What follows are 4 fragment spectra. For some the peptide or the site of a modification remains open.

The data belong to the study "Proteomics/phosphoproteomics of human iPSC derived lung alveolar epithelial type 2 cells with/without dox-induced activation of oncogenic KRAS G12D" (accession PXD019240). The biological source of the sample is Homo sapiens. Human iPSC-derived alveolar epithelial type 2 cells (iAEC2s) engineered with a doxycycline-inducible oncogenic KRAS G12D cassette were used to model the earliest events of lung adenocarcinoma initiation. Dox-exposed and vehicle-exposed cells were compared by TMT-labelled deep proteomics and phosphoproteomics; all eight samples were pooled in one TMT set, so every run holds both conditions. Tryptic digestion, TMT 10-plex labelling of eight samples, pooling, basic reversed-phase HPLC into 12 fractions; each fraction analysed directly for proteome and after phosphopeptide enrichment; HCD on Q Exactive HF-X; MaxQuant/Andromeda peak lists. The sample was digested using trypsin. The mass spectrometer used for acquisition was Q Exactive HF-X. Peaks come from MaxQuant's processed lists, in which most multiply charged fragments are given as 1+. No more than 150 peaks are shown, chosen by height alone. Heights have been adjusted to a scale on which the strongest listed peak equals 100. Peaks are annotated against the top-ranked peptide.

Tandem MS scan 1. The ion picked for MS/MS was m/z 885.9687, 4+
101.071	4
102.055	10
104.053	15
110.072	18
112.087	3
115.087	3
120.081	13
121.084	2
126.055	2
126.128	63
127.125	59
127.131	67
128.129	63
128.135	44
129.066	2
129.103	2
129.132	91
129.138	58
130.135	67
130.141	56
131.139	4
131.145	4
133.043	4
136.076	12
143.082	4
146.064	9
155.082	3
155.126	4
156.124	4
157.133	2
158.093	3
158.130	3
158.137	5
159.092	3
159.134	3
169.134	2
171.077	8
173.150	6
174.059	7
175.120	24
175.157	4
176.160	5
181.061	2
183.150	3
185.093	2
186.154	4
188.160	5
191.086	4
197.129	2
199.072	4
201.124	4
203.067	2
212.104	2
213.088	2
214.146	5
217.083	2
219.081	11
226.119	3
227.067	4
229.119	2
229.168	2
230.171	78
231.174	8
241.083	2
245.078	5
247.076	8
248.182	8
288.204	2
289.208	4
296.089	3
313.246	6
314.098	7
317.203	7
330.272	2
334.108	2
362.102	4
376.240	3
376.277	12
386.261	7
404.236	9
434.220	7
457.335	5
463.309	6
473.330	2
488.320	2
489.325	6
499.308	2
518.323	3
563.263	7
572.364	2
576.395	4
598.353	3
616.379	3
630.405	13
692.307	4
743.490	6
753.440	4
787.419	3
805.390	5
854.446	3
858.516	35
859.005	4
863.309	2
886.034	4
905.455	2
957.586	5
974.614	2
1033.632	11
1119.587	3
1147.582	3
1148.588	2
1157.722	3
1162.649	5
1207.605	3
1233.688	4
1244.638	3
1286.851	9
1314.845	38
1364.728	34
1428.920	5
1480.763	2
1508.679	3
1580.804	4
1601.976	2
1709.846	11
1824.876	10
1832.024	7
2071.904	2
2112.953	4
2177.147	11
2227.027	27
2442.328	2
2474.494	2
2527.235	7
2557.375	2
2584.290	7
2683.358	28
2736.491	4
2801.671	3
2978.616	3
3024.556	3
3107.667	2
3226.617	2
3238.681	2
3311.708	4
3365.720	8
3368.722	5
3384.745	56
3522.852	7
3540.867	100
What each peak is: y1 (175.120), y3 (434.220), y4 (563.263), y5 (692.307), y6 (805.390), y7 (1162.649), y8 (1233.688), y9 (1364.728), y11 (1580.804), y12 (1709.846), y13 (1824.876), y16 (2227.027), y17 (2584.290), y18 (2683.358), y21 (3024.556), b1 (317.203), b2 (404.236), b4 (630.405), b5 (743.490), b6 (858.516), b7 (957.586), b8 (1314.845), b10 (1601.976), b11(2+) (859.005), b12 (1832.024), b15 (2177.147), b18 (2736.491), b20 (2978.616), b21 (3107.667), y1-NH3 (158.093), y15-NH3 (2112.953), b3-H2O (499.308), a1 (289.208), a2 (376.240), a3 (489.325), a8 (1286.851), prec (3540.867), int(DVK(tmt)) (572.364), imm(E) (102.055), imm(M) (104.053), imm(R-NH3) (112.087), imm(C(cam)) (133.043), imm(W) (159.092), intact tag (230.171), reporter (126.128), reporter (127.125), reporter (127.131), reporter (128.129), reporter (128.135), reporter (129.132), reporter (129.138), reporter (130.135), reporter (130.141), reporter (131.139), reporter (131.145), intact tag M+1 (231.174)
Candidate: (tmt)-SSILLDVK(tmt)PW(kyn)DDETDMAK(tmt)LEEC(cam)VR
Match confidence: high, 85%
Mods: a TMT 6/10/11-plex tag on the N-terminus, a TMT 6/10/11-plex tag on K8, oxidation to kynurenine on W10, a TMT 6/10/11-plex tag on K18 and carbamidomethylation on C22; Chemical formula: C145[13C]12H257N34[15N]3O50S2; Protein's organism: Homo sapiens; Observed mass: 3539.846 Da; Residues whose order the peaks leave open: P9-W10, T14-D15, C22-V23

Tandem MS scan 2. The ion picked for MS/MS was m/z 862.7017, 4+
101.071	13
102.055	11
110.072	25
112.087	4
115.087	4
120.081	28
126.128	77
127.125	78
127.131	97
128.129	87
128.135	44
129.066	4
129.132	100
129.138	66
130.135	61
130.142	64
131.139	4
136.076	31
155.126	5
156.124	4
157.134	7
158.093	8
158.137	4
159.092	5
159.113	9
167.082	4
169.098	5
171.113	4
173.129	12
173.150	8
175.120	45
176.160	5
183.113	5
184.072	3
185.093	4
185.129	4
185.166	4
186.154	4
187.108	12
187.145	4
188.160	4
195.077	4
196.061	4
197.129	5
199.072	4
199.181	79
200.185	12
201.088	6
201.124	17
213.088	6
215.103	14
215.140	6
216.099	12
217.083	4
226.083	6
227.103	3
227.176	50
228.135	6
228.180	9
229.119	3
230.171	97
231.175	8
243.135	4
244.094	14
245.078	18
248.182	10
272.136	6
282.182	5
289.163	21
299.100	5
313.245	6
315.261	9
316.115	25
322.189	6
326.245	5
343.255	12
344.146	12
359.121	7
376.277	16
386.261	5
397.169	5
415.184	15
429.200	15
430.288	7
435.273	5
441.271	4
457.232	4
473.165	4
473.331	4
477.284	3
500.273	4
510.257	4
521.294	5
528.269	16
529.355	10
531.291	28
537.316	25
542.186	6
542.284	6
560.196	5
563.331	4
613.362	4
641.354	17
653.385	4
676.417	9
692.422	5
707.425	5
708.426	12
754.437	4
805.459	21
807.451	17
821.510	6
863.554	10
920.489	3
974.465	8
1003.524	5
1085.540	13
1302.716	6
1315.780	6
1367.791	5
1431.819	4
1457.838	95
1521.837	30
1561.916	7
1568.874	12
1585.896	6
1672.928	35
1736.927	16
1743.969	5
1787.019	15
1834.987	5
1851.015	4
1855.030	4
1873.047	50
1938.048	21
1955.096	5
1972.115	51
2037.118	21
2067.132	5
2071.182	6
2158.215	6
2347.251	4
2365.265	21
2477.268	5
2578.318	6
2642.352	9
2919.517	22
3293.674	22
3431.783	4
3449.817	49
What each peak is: y1 (175.120), y2 (322.189), y3 (435.273), y4 (563.331), y5 (676.417), y6 (805.459), y7 (920.489), y10 (1521.837), y12 (1736.927), b2 (227.176), b3 (326.245), b4 (441.271), b6 (641.354), b7 (754.437), y1-NH3 (158.093), y8-CH4SO (1003.524), y10-CH4SO (1457.838), y11-CH4SO (1585.896), y12-CH4SO (1672.928), y14-CH4SO (1873.047), y15-CH4SO (1972.115), y16-CH4SO (2071.182), y17-CH4SO (2158.215), a2 (199.181), a6 (613.362), int(DEA) (316.115), int(VDE) (344.146), int(NED) (359.121), int(VDEA) (415.184), int(DEAI) (429.200), int(IVDE) (457.232), int(NEDN) (473.165), imm(Q) (101.071), imm(E) (102.055), imm(R-NH3) (112.087), imm(F) (120.081), intact tag (230.171), reporter (126.128), reporter (127.125), reporter (127.131), reporter (128.129), reporter (128.135), reporter (129.132), reporter (129.138), reporter (130.135), reporter (130.142), reporter (131.139), a2 M+1 (200.185), b2 M+1 (228.180), intact tag M+1 (231.175)
Candidate: LIVDEAINEDNSVVSLSQPK(tmt)M(ox)DELQLFR
Match confidence: high, 85%
Mods: a TMT 6/10/11-plex tag on K20 and oxidation on M21; Chemical formula: C147[13C]4H248N37[15N]O51S; Protein's organism: Homo sapiens; Observed mass: 3446.778 Da; Residues whose order the peaks leave open: E5-A6, N8-L16, S17-Q18, P19-M21

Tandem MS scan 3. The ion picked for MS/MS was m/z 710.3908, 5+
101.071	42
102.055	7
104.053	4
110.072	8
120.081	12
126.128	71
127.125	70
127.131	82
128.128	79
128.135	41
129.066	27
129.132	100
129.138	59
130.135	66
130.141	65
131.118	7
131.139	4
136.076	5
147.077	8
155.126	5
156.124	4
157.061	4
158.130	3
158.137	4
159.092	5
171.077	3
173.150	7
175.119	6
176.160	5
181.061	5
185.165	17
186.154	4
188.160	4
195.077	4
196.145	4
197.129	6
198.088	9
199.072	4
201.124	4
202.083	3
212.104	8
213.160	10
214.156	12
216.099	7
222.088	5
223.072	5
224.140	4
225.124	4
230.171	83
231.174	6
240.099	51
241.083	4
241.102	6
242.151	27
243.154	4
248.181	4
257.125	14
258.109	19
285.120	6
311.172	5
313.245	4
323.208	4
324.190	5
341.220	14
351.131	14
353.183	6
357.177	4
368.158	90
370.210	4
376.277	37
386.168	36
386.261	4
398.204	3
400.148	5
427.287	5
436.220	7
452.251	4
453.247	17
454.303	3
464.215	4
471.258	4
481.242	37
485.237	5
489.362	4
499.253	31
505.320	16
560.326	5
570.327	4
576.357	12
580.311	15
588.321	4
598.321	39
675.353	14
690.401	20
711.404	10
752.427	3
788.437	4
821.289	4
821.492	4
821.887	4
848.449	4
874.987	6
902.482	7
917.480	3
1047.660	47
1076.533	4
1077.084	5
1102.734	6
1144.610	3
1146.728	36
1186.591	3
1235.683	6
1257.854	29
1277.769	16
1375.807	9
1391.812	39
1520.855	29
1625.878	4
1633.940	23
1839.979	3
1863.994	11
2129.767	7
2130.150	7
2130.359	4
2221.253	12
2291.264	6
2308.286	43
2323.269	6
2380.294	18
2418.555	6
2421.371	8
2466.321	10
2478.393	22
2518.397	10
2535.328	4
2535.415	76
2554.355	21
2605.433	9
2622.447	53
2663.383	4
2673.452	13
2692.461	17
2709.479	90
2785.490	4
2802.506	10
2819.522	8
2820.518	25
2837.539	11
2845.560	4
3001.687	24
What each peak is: y1 (376.277), y2 (505.320), y3 (576.357), y4 (690.401), y5 (1047.660), y6 (1146.728), y7 (1277.769), y8 (1391.812), y9 (1520.855), y10 (1633.940), y11(2+) (874.987), y12 (1863.994), y13 (2221.253), y14 (2308.286), y15 (2421.371), y16 (2478.393), y17 (2535.415), y18 (2622.447), y19 (2709.479), y20 (2837.539), b2 (258.109), b3 (386.168), b4 (499.253), b5 (598.321), y14-NH3 (2291.264), y17-NH3 (2518.397), y18-NH3 (2605.433), y19-NH3 (2692.461), y20-H2O (2819.522), y20-NH3 (2820.518), b2-H2O (240.099), b2-NH3 (241.083), b3-H2O (368.158), b4-H2O (481.242), b5-H2O (580.311), a1 (102.055), a4 (471.258), a5 (570.327), int(IV-CO) (185.165), int(QS-H2O) (198.088), int(LS) (201.124), int(SGG) (202.083), int(IV) (213.160), int(QI-CO) (214.156), int(QS) (216.099), int(QI) (242.151), int(QQ) (257.125), int(QIV) (341.220), int(IEN) (357.177), int(QQI) (370.210), int(QIVI) (454.303), int(SK(tmt)D) (560.326), int(K(tmt)DD) (588.321), int(SK(tmt)DD) (675.353), imm(Q) (101.071), imm(M) (104.053), intact tag (230.171), reporter (126.128), reporter (127.125), reporter (127.131), reporter (128.128), reporter (128.135), reporter (129.132), reporter (129.138), reporter (130.135), reporter (130.141), reporter (131.139), intact tag M+1 (231.174), b2-H2O M+1 (241.102), int(QI) M+1 (243.154)
Candidate: EQQIVIQSSGGLSK(tmt)DDIENMVK(tmt)NAEK(tmt)
Match confidence: very high, 99%
Mods: a TMT 6/10/11-plex tag on K14, a TMT 6/10/11-plex tag on K22 and a TMT 6/10/11-plex tag on K26; Chemical formula: C143[13C]12H262N37[15N]3O51S; Protein's organism: Homo sapiens; Observed mass: 3546.918 Da; Residues whose order the peaks leave open: E1-Q2

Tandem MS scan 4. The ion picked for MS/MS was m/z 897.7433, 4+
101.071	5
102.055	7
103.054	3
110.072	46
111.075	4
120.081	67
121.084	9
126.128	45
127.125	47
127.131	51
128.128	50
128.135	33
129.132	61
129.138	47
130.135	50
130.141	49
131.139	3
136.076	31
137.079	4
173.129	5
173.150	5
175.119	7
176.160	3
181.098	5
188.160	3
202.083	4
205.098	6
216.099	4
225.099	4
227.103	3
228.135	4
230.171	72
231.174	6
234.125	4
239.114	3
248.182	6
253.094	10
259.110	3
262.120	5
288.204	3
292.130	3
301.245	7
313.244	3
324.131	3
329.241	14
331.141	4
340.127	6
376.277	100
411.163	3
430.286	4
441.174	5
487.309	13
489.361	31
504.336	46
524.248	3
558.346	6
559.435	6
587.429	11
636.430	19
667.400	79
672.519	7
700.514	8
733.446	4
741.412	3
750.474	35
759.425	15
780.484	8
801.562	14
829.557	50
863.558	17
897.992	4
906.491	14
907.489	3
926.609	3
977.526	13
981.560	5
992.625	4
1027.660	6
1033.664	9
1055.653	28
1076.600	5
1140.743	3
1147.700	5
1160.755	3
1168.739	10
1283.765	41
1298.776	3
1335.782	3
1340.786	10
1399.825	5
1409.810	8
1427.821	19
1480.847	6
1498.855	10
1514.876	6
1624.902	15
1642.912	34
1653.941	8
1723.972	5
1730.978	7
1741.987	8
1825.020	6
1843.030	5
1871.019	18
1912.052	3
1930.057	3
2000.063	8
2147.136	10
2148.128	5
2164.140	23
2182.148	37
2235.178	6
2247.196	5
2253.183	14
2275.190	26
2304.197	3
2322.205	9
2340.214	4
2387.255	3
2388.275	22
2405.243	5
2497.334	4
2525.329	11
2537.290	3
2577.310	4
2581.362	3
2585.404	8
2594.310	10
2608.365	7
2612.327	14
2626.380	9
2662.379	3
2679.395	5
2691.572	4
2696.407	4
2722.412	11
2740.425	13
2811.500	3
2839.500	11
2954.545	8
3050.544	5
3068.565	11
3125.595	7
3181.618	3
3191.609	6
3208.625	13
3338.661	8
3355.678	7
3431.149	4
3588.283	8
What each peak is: no assignments
Candidate: not identified
Observed mass: 3586.944 Da